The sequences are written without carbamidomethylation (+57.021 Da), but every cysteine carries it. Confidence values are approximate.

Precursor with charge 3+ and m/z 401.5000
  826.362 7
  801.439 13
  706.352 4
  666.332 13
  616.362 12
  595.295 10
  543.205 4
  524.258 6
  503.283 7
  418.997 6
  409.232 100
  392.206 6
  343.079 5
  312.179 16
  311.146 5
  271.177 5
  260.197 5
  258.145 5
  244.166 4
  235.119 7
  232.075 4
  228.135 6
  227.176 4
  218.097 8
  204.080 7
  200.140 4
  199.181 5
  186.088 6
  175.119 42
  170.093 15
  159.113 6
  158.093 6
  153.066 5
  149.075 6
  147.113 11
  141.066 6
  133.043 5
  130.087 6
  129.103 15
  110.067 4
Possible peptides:
1. NMMCAADPHR, probability 99%
Molecular formula: C46H75N17O15S3
Precursor mass error: -0.7 ppm
Bonds covered: 7 of 9
Observed mass: 1201.478 Da
Annotated peaks: immonium C(cam) (133.04), y1-NH3 (158.09), y1 (175.12), int. CA-CO (204.08), a2 (218.10), int. CA (232.08), int. PH (235.12), y2 (312.18), y3-NH3 (392.21), y3 (409.23), y4 (524.26), y5 (595.30), y6 (666.33), y7 (826.36)

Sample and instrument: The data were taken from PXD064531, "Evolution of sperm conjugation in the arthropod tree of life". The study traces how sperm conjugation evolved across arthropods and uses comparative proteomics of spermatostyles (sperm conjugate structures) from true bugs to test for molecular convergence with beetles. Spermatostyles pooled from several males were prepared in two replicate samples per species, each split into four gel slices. Conditions of this sample: organism: Cuerna striata; material: spermatostyles (pooled from several males); extract: SDS-PAGE gel slice, in-gel tryptic digest; fraction: gel slice 4. Digestion of the proteins employed trypsin. Instrument | Orbitrap Fusion Lumos.